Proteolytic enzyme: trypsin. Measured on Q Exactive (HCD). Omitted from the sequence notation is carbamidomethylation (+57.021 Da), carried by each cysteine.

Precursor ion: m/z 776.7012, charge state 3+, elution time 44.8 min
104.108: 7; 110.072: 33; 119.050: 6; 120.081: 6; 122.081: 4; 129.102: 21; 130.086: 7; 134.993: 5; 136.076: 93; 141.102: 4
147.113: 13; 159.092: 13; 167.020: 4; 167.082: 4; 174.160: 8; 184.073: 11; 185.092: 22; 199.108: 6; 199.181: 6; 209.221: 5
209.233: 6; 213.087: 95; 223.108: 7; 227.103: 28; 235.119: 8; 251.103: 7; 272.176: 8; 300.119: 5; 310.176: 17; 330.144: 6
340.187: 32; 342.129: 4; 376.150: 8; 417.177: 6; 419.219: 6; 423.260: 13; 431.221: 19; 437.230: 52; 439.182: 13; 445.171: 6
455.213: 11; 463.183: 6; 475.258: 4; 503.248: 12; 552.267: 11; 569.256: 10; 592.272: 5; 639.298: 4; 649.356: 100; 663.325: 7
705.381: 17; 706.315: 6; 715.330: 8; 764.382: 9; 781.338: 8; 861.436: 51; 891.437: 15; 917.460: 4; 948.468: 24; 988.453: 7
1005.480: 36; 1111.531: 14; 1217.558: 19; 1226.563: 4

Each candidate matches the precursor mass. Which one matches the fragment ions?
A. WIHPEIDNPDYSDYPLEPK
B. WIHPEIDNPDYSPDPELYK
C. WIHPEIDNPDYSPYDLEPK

WIHPEIDNPDYSPDPELYK, listed as B.

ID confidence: confident, 99%
What each peak is: 110.072 = immonium H | 129.102 = y1-H2O | 130.086 = y1-NH3 | 136.076 = immonium Y | 147.113 = y1 | 159.092 = immonium W | 167.082 = internal-SP-H2O | 185.092 = internal-SP | 199.108 = internal-PE-CO | 213.087 = internal-PD | 223.108 = internal-YS-CO | 227.103 = internal-PE | 235.119 = internal-HP | 251.103 = internal-YS | 272.176 = a2 | 300.119 = internal-SPD | 310.176 = y2 | 340.187 = internal-PEI | 342.129 = internal-DPE | 376.150 = internal-PDY | 419.219 = b3-H2O | 423.260 = y3 | 431.221 = y7 2+ | 437.230 = b3 | 439.182 = internal-PDPE | 455.213 = internal-PEID | 463.183 = internal-PDYS | 503.248 = b8 2+ | 552.267 = internal-PDPEL | 569.256 = internal-PEIDN | 649.356 = y5 | 663.325 = b5 | 715.330 = internal-PDPELY | 764.382 = y6 | 861.436 = y7 | 891.437 = b7 | 948.468 = y8 | 988.453 = b8-NH3 | 1005.480 = b8 | 1111.531 = y9 | 1217.558 = b10 | 1226.563 = y10